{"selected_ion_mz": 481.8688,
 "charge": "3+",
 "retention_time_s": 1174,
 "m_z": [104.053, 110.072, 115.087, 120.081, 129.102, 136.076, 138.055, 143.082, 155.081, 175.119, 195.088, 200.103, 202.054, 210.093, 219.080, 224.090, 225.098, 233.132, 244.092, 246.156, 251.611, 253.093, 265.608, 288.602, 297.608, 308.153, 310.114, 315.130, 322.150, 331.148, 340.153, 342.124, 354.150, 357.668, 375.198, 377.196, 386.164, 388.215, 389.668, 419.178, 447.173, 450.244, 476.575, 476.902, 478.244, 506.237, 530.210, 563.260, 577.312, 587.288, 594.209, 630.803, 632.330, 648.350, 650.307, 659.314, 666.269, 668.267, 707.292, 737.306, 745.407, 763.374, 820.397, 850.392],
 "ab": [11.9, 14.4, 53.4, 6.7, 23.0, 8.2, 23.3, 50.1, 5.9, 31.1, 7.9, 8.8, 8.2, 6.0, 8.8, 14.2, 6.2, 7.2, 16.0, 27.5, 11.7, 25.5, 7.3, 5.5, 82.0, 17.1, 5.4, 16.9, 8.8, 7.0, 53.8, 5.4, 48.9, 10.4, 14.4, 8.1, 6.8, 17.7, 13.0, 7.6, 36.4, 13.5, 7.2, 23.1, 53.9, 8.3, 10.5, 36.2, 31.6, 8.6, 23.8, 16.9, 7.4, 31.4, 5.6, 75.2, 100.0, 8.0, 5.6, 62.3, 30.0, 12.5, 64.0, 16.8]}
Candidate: DHGHM[+15.9949]LACGMEAR (fairly high, 90%)
Protein's organism: Paracoccus denitrificans
Interpreted peaks: {"y1": 175.119, "y2": 246.156, "y3": 375.198, "y4": 506.237, "y5": 563.260, "y6": 666.269, "y7": 737.306, "y8": 850.392, "b2": 253.093, "b3": 310.114, "b4": 447.173, "b4^2": 224.090, "b5": 594.209, "b5^2": 297.608, "b6": 707.292, "b6^2": 354.150, "b7^2": 389.668, "b5-64": 530.210, "b5-18^2": 288.602, "a2": 225.098, "a4": 419.178, "int HG": 195.088, "int GHM[+15.9949]": 342.124, "Imm-M": 104.053, "Imm-H": 110.072}
Apparently also in the isolation window: AAGDAVTAMR [z=2] - b2 143.082, b3 200.103, b4 315.130, y3 377.196, b5 386.164, y4 478.244, y5 577.312, y6 648.350, y7 763.374, y8 820.397

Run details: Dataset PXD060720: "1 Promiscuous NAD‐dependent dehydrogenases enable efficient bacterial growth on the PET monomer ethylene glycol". Taxonomy: Paracoccus denitrificans SD1. Recorded for this sample: material: cells. The proteins underwent trypsin digestion. Instrument = Orbitrap Exploris 480; fragmentation = HCD.